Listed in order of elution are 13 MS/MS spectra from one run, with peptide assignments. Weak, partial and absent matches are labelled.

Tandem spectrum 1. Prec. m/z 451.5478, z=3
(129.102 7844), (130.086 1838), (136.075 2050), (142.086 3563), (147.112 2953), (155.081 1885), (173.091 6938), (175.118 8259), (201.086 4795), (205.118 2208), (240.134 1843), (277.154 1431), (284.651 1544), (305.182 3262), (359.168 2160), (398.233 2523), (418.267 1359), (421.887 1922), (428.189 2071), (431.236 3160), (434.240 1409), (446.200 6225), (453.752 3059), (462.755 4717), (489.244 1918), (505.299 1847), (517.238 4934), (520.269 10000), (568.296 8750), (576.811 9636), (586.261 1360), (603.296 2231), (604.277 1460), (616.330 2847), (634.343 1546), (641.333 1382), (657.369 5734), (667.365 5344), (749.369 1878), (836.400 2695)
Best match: RSDSASDT(fo)SISAK [moderate] / RSDSASDTS(fo)ISAK [very weak]
Measured neutral mass: 1351.622 Da
Marked peaks (first sequence):
y1: 147.11
y3: 305.18
y4: 418.27
y5: 505.30
y6: 634.34
y7: 749.37
y8: 836.40
b3: 359.17
b4: 446.20
b5: 517.24
y1-H2O: 129.10
y1-NH3: 130.09
y6-H2O: 616.33
b4-H2O: 428.19
b6-H2O: 586.26
a5: 489.24

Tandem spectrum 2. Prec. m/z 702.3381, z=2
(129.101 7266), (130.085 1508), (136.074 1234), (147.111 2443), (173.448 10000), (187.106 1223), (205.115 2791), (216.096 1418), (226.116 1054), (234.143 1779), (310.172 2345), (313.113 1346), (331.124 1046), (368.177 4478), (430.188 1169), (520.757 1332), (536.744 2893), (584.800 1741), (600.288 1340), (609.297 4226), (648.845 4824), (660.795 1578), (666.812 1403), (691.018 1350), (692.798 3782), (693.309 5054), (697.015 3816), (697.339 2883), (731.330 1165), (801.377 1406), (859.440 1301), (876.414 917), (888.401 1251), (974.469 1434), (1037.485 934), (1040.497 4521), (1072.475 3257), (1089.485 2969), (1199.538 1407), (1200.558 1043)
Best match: no peptide assigned
Measured neutral mass: 1402.662 Da

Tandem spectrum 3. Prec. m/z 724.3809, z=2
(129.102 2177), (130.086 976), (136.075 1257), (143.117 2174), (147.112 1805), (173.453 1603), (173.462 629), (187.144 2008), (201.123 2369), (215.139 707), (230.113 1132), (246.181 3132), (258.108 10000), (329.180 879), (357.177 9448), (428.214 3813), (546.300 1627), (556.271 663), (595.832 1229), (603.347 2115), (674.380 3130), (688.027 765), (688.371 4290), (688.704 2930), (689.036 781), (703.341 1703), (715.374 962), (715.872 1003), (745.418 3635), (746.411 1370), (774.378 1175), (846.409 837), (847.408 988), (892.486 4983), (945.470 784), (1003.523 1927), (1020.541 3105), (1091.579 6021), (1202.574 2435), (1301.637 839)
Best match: (fo)-TGAVAQFAAGGKDVK [strong]
Intensity explained: 75% | Backbone bonds with an ion: 9 of 14 | Measured neutral mass: 1446.747 Da
Marked peaks:
y1: 147.11
y2: 246.18
y6: 603.35
y7: 674.38
y8: 745.42
y9: 892.49
y10: 1020.54
y11: 1091.58
y11++: 546.30
y12++: 595.83
b3: 258.11
b4: 357.18
b5: 428.21
b6: 556.27
b7: 703.34
b8: 774.38
b13: 1202.57
b14: 1301.64
y1-H2O: 129.10
y1-NH3: 130.09
y7-NH3++: 329.18
y10-NH3: 1003.52
a3: 230.11
parent-H2O++: 715.37
parent-NH3++: 715.87

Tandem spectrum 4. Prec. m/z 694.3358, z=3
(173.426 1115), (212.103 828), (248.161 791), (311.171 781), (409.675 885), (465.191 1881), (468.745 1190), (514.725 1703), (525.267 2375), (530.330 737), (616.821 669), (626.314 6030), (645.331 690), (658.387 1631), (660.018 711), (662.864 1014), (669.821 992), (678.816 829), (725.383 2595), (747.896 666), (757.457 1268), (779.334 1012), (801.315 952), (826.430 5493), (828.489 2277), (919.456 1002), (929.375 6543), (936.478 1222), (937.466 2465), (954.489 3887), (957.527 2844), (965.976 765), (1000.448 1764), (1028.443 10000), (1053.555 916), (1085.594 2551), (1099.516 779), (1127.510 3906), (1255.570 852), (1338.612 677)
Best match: AGSDERYQVVQTVTGGYTK plus a sodium ion in place of a proton (+21.982 Da), site not determined [strong]
Measured neutral mass: 2079.986 Da
Marked peaks:
y2: 248.16
y5: 525.27
y6: 626.31
y7: 725.38
y8: 826.43
y9: 954.49
y10: 1053.56
b7: 801.32
b8: 929.38
b8++: 465.19
b9: 1028.44
b9++: 514.73
b10: 1127.51
b11: 1255.57
b12++: 678.82
y9-H2O: 936.48
y9-NH3: 937.47
y9-H2O++: 468.75
b12-H2O: 1338.61
a9: 1000.45
a10: 1099.52

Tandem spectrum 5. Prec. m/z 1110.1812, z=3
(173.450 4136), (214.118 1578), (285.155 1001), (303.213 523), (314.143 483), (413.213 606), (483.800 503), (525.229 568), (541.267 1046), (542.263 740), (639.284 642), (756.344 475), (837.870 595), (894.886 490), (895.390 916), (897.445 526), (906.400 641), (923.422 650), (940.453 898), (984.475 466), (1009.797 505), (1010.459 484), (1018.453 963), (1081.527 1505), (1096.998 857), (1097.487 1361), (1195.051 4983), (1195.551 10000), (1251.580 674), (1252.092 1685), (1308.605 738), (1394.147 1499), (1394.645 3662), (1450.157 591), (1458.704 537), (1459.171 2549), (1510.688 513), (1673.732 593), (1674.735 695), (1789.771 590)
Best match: VNAQEGNNLPVSAFVDYSD(-h2o)GSTPSGSSAYEKR [very weak] / VNAQEGNNLPVSAFVDYSDGS(-h2o)TPSGSSAYEKR [very weak] / VNAQEGNNLPVSAFVDYSDGST(-h2o)PSGSSAYEKR [very weak]
Measured neutral mass: 3327.522 Da
Marked peaks (first sequence):
y2: 303.21
y8: 897.45
y9: 984.48
y10: 1081.53
y10++: 541.27
y15: 1510.69
y16: 1673.73
y17++: 894.89
y21++: 1097.00
y23++: 1195.05
y24++: 1251.58
y25++: 1308.61
y27++: 1394.15
b2: 214.12
b3: 285.16
b4: 413.21
b5: 542.26
b9: 940.45
y28-NH3++: 1450.16
b5-NH3: 525.23
b9-NH3: 923.42
int(NAQ): 314.14
y17++ iso1: 895.39
y23++ iso1: 1195.55
y24++ iso1: 1252.09
y27++ iso1: 1394.65
y16 iso1: 1674.74

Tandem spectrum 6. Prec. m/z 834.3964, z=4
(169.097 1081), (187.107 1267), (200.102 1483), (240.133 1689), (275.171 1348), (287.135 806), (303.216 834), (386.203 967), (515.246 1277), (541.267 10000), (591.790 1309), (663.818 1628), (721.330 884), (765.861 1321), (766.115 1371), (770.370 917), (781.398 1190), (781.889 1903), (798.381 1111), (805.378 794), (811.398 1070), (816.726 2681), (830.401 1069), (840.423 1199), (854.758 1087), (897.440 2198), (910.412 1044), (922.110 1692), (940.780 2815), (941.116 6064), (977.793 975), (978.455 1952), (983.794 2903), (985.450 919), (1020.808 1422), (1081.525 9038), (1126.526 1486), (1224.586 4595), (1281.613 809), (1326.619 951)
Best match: VSAQEGN(deam)SLPVSAFKDYVDGSTPSGSSAYEKR [moderate]
Measured neutral mass: 3333.556 Da
Marked peaks:
y2: 303.22
y7: 840.42
y8: 897.44
y10: 1081.53
y10++: 541.27
y11++: 591.79
y13: 1326.62
y13++: 663.82
y14++: 721.33
y21++: 1126.53
y23++: 1224.59
y23+++: 816.73
y27+++: 940.78
y28+++: 983.79
b2: 187.11
b4: 386.20
b5: 515.25
b2-H2O: 169.10
b3-H2O: 240.13
int(AQ): 200.10
int(SAQ): 287.14
y27+++ iso1: 941.12

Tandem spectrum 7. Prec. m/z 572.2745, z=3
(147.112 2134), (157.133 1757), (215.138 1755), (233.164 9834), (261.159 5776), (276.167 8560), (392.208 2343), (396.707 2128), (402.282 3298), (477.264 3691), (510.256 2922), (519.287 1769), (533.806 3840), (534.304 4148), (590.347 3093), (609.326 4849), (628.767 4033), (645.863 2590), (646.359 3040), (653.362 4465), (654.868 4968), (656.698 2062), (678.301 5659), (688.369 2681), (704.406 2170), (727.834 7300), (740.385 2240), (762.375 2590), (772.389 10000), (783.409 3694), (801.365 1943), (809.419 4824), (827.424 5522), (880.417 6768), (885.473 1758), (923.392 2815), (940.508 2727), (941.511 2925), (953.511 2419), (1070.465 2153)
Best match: LFVVDAFC[+58.0055]GAN[+0.9840]KDTR [strong]
Measured neutral mass: 1713.802 Da
Marked peaks:
y2: 276.17
y4: 519.29
y7: 762.38
y8: 923.39
y9: 1070.47
y11++: 628.77
y12++: 678.30
y13++: 727.83
y14++: 801.37
b2: 261.16
a2: 233.16

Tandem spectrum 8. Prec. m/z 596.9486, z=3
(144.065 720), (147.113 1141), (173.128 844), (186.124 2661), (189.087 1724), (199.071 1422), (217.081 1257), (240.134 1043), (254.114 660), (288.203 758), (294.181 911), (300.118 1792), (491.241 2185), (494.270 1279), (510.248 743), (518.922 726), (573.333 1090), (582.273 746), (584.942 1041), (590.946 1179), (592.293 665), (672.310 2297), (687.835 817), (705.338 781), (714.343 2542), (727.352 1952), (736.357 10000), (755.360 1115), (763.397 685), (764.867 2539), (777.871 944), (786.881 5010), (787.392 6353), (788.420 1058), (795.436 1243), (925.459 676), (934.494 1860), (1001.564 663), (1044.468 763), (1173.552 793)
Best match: unidentified
Measured neutral mass: 1787.824 Da

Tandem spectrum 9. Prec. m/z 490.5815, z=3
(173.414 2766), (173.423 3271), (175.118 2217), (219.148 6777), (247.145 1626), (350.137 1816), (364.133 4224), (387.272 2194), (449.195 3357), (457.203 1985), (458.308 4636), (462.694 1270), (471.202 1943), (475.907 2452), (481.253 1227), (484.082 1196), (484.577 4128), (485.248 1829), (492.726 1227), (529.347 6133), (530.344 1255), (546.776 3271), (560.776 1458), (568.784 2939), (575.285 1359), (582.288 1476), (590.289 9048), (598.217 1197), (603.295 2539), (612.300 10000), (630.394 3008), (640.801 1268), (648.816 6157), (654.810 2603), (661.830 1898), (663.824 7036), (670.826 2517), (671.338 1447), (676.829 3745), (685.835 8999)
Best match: VFSPEELTAALVR plus a calcium ion in place of two protons (+37.947 Da), site not determined [strong]
Measured neutral mass: 1468.723 Da
Marked peaks:
y1: 175.12
y3: 387.27
y4: 458.31
y5: 529.35
y6: 630.39
y10++: 568.78
y11++: 612.30
y12++: 685.84
b2: 247.15
b5: 598.22
y11-H2O++: 603.30
y12-H2O++: 676.83
a2: 219.15
parent-H2O+++: 484.58

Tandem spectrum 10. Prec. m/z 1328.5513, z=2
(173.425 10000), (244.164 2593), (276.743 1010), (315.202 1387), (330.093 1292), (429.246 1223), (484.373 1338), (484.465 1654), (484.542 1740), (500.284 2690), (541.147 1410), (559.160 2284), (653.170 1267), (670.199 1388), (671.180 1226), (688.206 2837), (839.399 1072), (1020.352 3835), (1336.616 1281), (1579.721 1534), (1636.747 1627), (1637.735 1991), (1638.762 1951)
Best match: (fo)-ADDNDEANFGPFDTEDDFLANAPK [weak]
Measured neutral mass: 2655.088 Da
Marked peaks:
y2: 244.16
y3: 315.20
y4: 429.25
y5: 500.28
y14: 1579.72
y15: 1636.75
b3: 330.09
b5: 559.16
b6: 688.21
b9: 1020.35
b5-H2O: 541.15
b6-H2O: 670.20
b6-NH3: 671.18

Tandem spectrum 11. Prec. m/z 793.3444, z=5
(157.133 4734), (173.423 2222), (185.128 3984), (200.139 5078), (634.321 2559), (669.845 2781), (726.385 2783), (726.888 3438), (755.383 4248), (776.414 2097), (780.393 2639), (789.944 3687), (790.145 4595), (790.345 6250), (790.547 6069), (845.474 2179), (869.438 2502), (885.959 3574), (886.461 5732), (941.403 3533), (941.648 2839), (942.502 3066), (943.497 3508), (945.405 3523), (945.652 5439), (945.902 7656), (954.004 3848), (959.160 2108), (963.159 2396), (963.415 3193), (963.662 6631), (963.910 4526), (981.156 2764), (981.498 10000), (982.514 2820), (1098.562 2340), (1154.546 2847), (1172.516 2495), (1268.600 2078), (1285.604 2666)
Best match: LADDDDLHPYDTEDNFDQFVKDFATEINDHTIR with a calcium ion in place of two protons (+37.947 Da); the site is not settled [weak]
Measured neutral mass: 3961.686 Da
Marked peaks:
y6: 755.38
y9: 1098.56
y13++: 780.39
b2: 185.13
y21-H2O++: 1268.60
a2: 157.13
parent-NH3^5: 789.94
parent-NH3^5 iso1: 790.15
parent-NH3^5 iso2: 790.35
parent-NH3^5 iso3: 790.55

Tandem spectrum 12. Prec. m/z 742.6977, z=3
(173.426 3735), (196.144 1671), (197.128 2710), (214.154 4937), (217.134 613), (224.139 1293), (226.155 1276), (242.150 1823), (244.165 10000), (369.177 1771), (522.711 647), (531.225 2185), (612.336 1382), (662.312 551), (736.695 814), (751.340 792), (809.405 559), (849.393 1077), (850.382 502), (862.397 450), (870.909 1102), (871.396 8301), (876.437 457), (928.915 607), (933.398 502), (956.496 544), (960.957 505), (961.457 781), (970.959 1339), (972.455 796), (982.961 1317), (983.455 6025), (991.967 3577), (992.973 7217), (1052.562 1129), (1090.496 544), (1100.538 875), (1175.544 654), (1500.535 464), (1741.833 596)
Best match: QLPFFNFEIPTELPGVDPK with a calcium ion in place of two protons (+37.947 Da); the site is not settled [weak]
Measured neutral mass: 2225.071 Da
Marked peaks:
y2: 244.17
y6: 612.34
y10: 1052.56
y15++: 870.91
y17++: 992.97
b2: 242.15
y2-H2O: 226.16
y15-NH3++: 862.40
b2-H2O: 224.14
b7-H2O: 876.44
a2: 214.15
parent-H2O+++: 736.70
int(PGVD): 369.18

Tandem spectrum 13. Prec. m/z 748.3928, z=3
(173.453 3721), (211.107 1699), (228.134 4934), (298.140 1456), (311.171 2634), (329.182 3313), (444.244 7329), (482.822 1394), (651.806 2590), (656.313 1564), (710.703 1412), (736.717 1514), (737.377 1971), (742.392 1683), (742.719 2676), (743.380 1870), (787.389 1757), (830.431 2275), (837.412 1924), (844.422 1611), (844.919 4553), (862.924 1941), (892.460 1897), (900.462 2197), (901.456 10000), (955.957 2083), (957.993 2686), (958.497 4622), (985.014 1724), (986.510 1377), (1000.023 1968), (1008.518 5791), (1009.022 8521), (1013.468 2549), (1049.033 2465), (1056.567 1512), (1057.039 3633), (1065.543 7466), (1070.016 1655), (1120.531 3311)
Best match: INTILQSAFFELTGIIPAEK plus a calcium ion in place of two protons (+37.947 Da), site not determined [weak]
Measured neutral mass: 2242.157 Da
Marked peaks:
y4: 444.24
y13++: 737.38
y15++: 844.92
y16++: 901.46
y17++: 957.99
y18++: 1008.52
y19++: 1065.54
b2: 228.13
b3: 329.18
y16-H2O++: 892.46
y18-NH3++: 1000.02
y19-NH3++: 1057.04
b2-NH3: 211.11
b3-H2O: 311.17
parent-H2O+++: 742.39
parent-NH3+++: 742.72
int(PAE): 298.14
y17++ iso1: 958.50
y18++ iso1: 1009.02

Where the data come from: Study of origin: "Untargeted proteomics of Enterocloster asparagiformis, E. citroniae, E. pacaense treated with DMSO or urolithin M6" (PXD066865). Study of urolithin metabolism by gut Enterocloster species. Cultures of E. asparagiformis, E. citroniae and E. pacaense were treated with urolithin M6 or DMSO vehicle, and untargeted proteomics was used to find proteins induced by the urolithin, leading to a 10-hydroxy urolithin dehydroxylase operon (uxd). The proteins underwent trypsin digestion. Run on Orbitrap Fusion.